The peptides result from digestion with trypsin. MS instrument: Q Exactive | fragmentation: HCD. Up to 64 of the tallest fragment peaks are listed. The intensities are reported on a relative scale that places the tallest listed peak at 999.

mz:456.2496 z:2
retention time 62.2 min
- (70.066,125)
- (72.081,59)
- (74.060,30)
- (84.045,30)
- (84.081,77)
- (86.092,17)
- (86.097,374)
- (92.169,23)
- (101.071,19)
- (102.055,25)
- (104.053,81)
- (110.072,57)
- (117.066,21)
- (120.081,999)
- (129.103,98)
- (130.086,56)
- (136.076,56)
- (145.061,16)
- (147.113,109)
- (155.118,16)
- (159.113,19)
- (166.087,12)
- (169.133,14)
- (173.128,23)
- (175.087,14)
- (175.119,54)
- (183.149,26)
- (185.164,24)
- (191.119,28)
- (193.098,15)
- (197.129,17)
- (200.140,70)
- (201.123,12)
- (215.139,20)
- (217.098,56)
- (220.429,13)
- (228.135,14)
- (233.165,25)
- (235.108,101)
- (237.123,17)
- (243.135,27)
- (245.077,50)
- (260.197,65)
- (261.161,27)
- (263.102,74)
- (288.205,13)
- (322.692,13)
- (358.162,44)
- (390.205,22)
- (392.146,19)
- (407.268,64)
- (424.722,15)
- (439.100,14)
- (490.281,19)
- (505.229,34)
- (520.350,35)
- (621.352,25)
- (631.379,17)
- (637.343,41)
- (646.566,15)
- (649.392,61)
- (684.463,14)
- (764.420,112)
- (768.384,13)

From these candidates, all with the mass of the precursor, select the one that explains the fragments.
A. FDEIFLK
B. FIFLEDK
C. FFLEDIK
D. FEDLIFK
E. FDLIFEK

A
b and y ions matched to peaks: 9 for A, 3 for B, 3 for C, 6 for D and 4 for E.

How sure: high, 99%
Fragment annotation:
  147.113 y1
  260.197 y2
  407.268 y3
  520.350 y4
  649.392 y5
  764.420 y6
  263.102 b2
  392.146 b3
  505.229 b4
  129.103 y1-H2O
  130.086 y1-NH3
  631.379 y5-H2O
  235.108 a2
  215.139 internal-EI-CO
  233.165 internal-IF-CO
  243.135 internal-EI
  245.077 internal-DE
  261.161 internal-IF
  358.162 internal-DEI
  390.205 internal-EIF
  84.045 Imm-E-H2O
  84.081 Imm-K-NH3
  86.097 Imm-L/I
  102.055 Imm-E
  120.081 Imm-F